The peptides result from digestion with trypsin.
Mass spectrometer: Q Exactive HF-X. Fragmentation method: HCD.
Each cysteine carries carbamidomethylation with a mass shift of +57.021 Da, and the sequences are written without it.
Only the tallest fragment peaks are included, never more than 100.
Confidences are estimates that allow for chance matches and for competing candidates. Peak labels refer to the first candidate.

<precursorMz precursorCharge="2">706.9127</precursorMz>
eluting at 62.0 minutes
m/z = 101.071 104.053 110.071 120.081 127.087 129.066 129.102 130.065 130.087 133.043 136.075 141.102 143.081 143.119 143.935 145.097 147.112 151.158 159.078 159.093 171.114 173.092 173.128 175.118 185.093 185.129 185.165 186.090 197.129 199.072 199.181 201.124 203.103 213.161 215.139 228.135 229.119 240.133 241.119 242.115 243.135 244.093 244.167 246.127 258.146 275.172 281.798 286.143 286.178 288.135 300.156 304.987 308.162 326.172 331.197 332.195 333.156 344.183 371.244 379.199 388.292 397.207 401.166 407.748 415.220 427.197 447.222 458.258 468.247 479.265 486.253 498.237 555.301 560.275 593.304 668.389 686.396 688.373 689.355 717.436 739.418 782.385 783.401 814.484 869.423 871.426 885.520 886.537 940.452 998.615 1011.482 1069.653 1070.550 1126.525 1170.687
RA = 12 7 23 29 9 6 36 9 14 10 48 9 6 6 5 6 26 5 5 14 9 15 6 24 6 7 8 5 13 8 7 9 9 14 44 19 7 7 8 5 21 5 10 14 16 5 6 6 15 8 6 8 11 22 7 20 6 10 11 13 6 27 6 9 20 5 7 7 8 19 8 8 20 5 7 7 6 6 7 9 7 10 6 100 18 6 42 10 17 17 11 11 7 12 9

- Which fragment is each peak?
  immonium M at 104.053, y1-H2O at 129.102, y1-NH3 at 130.087, y1 at 147.112, a2 at 215.139, b2 at 243.135, int. ITA at 286.178, b3-H2O at 326.172, b3 at 344.183, y3 at 388.292, b4-H2O at 397.207, y7²⁺ at 407.748, b4 at 415.220, int. PPTMK at 555.301, y6 at 717.436, y7 at 814.484, y8 at 885.520, y9 at 998.615, y10 at 1069.653, y11 at 1170.687

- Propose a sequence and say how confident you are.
  EITALAPPTMKIK
Confidence in the match: 0.99
Alternative assignments: n/a